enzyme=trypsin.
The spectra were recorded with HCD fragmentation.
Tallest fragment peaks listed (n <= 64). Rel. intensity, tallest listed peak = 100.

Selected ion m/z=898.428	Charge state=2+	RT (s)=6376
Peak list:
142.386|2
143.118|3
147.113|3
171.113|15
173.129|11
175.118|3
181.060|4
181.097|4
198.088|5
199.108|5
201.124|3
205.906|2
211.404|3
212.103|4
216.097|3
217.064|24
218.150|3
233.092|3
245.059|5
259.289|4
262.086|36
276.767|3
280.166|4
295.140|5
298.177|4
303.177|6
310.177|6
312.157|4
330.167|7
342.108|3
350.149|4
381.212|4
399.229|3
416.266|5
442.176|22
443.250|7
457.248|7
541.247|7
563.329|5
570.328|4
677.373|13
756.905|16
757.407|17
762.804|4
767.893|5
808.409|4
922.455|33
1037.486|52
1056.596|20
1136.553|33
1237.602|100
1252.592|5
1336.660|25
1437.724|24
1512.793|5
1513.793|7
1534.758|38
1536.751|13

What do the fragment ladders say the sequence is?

Since the precursor at m/z 898.428 has charge 2+, its neutral mass is 1794.841 Da.

y ions read from the C-terminal end; the starting point is water plus a proton (19.018):
y1 175.118: +156.100 = R
y2 303.177: +128.059 = Q
y3 416.266: +113.089 = L/I
y4 563.329: +147.063 = F
y5 677.373: +114.044 = N
y6 808.409: +131.036 = M
y7 922.455: +114.046 = N
y8 1037.486: +115.031 = D
y9 1136.553: +99.067 = V
y10 1237.602: +101.049 = T
y11 1336.660: +99.058 = V
y12 1437.724: +101.064 = T
y13 1534.758: +97.034 = P
The whole peptide (MH+) lies 261.09 above the last y ion, matching perhaps C(+57.02) + T, or M(+15.99) + N (order unknown)

From these steps alone: <261.09>PTVTVDNMNFLQR. Leu and Ile weigh the same, so both are written L.

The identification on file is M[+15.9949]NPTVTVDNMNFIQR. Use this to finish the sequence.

M[+15.9949]N accounts for the 261.09 gap (calc. 261.078).
Its calculated mass is 1794.839 Da, and the precursor gives 1794.841.

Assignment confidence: confident, 99%
Fragment annotation:
171.113: internal PT-CO
173.129: internal TV-CO
175.118: y1
181.097: internal PT-H2O
198.088: b2-CH4SO
199.108: internal PT
201.124: internal TV
212.103: internal NP
245.059: b2-NH3
262.086: b2
280.166: internal PTV-H2O
295.140: b3-CH4SO
298.177: internal PTV
303.177: y2
342.108: b3-NH3
399.229: y3-NH3
416.266: y3
442.176: b4-H2O
541.247: b5-H2O
563.329: y4
677.373: y5
767.893: y13(2+)
808.409: y6
922.455: y7
1037.486: y8
1136.553: y9
1237.602: y10
1336.660: y11
1437.724: y12
1534.758: y13